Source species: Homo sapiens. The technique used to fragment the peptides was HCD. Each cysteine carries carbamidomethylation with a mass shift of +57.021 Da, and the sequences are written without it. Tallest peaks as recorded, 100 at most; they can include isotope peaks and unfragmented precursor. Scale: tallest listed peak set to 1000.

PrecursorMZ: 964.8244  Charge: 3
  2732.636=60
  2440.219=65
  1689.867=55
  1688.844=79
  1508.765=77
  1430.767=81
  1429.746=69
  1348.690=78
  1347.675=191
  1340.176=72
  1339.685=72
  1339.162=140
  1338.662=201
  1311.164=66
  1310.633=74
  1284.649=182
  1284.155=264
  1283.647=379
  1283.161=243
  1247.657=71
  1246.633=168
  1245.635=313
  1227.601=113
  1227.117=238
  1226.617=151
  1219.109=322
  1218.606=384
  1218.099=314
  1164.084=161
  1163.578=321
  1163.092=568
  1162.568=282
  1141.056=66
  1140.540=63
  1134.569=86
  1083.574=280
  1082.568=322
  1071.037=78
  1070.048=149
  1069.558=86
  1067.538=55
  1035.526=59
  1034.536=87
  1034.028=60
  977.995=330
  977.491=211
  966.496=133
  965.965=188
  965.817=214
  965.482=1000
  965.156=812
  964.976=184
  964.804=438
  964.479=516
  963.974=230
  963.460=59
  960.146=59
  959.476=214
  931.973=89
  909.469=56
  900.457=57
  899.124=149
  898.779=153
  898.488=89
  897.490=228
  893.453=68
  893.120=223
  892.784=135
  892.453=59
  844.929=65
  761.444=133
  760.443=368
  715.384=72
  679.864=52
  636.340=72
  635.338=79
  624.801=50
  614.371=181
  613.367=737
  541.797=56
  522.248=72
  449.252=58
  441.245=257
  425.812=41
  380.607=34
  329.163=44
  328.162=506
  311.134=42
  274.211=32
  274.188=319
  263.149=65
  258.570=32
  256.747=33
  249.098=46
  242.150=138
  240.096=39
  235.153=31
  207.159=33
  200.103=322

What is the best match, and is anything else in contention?
AQQLQGEALHQMQALYGQHFPIEVR
Reliability: confident
Next best: none close

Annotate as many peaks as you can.
274.188  y2
613.367  y5
760.443  y6
897.490  y7
449.252  y7²⁺
1082.568  y9
541.797  y9²⁺
1245.635  y10
679.864  y11²⁺
1429.746  y12
715.384  y12²⁺
1688.844  y14
844.929  y14²⁺
977.491  y16²⁺
1034.028  y17²⁺
1069.558  y18²⁺
1162.568  y20²⁺
1226.617  y21²⁺
1283.161  y22²⁺
200.103  b2
328.162  b3
441.245  b4
1140.540  b20²⁺
900.457  y15-NH3²⁺
1218.099  y21-NH3²⁺
1338.662  y23-NH3²⁺
311.134  b3-NH3
242.150  int QL
329.163  b3 M+1
614.371  y5 M+1
761.444  y6 M+1
898.488  y7 M+1
977.995  y16²⁺ M+1
1034.536  y17²⁺ M+1
1083.574  y9 M+1
1218.606  y21-NH3²⁺ M+1
1219.109  y21-NH3²⁺ M+2
1227.117  y21²⁺ M+1
1246.633  y10 M+1
1339.162  y23-NH3²⁺ M+1

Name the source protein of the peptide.
Signal transducer and activator of transcription 5B (STAT5B, P51692), residues 7 to 31.

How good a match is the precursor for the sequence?
Theoretical m/z 964.8240; mass error +0.4 ppm.

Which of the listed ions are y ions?
y2, y5, y6, y7, y9, y10, y11, y12, y14, y16, y17, y18, y20, y21 and y22.